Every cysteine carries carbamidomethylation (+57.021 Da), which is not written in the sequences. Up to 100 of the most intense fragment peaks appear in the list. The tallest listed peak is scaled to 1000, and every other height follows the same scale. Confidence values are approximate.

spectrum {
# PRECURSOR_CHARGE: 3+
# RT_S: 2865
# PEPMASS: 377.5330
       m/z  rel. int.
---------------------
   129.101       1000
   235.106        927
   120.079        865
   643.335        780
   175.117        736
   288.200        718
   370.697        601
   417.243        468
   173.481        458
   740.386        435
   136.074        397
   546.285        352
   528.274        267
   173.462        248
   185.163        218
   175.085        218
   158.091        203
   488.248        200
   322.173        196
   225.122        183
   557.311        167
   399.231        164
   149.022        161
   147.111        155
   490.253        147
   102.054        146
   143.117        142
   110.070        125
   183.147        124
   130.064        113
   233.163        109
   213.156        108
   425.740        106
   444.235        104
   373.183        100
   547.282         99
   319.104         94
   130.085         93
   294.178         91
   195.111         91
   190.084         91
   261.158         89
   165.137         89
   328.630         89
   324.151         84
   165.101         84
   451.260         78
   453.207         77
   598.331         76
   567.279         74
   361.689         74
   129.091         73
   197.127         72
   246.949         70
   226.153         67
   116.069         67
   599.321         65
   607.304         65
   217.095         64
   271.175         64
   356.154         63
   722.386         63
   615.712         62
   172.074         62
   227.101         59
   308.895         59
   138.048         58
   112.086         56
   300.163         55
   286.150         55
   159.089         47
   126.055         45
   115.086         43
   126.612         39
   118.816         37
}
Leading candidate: DFKPPEELR
Assignment confidence: 99%
Modifications: none
Molecular formula: C51H79N13O16
Theoretical neutral mass: 1129.5768 Da
Precursor error: +0.4 ppm
Intensity explained: 55%
Bonds covered: 6 of 8
Order not fixed by the main ion series: D1-K3
Annotation: 175.117 (y1); 288.200 (y2); 417.243 (y3); 546.285 (y4); 643.335 (y5); 322.173 (y5++); 740.386 (y6); 370.697 (y6++); 488.248 (b4); 158.091 (y1-NH3); 271.175 (y2-NH3); 399.231 (y3-H2O); 528.274 (y4-H2O); 361.689 (y6-H2O++); 425.740 (y7-H2O++); 373.183 (b3-H2O); 235.106 (a2); 195.111 (internal PP); 226.153 (internal KP); 227.101 (internal PE); 324.151 (internal PPE); 102.054 (Imm-E); 112.086 (Imm-R-NH3); 120.079 (Imm-F)

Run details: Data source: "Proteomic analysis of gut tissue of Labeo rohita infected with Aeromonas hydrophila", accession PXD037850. Sample: Labeo rohita. Recorded for this sample: material: intestine tissue; treatment: vehicle (PBS injection); time: 48 hours post infection. The proteins underwent trypsin digestion. The measurements used Orbitrap Fusion as the mass spectrometer and HCD for fragmentation.